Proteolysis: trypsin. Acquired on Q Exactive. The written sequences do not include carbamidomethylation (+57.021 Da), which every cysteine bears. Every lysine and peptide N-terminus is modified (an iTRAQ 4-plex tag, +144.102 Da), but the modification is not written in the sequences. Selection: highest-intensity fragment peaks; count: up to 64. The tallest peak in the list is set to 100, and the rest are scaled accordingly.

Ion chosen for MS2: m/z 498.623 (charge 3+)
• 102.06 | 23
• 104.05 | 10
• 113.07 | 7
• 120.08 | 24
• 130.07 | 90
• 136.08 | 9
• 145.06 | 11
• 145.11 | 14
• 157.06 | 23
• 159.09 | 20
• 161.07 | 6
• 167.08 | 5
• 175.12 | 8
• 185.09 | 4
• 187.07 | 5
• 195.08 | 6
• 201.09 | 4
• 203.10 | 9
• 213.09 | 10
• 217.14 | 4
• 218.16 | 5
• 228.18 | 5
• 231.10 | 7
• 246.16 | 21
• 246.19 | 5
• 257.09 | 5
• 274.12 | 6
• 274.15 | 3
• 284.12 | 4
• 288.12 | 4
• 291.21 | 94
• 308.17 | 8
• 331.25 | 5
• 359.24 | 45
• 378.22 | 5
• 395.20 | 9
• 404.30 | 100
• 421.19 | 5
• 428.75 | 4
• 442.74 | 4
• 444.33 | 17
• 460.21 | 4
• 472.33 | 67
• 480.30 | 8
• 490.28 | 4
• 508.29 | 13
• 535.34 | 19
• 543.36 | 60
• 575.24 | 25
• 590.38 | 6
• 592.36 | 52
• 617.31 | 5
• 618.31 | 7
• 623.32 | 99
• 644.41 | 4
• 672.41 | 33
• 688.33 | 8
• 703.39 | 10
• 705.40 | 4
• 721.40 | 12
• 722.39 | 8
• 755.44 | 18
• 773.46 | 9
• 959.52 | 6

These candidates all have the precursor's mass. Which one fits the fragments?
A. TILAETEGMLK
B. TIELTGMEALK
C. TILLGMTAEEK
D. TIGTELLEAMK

Selected: A, TILAETEGMLK.

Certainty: 0.99
Peak annotations: y1 (291.21), y2 (404.30), y3 (535.34), y4 (592.36), y5 (721.40), b1 (246.16), b2 (359.24), b3 (472.33), b4 (543.36), b5 (672.41), b6 (773.46), b8 (959.52), y5-H2O (703.39), b6-H2O (755.44), a1 (218.16), a2 (331.25), a3 (444.33), a5 (644.41), internal EG (187.07), internal AE (201.09), internal ET-CO (203.10), internal ET-H2O (213.09), internal ET (231.10), internal TEG (288.12), immonium E (102.06), immonium M (104.05), cleaved tag (145.11)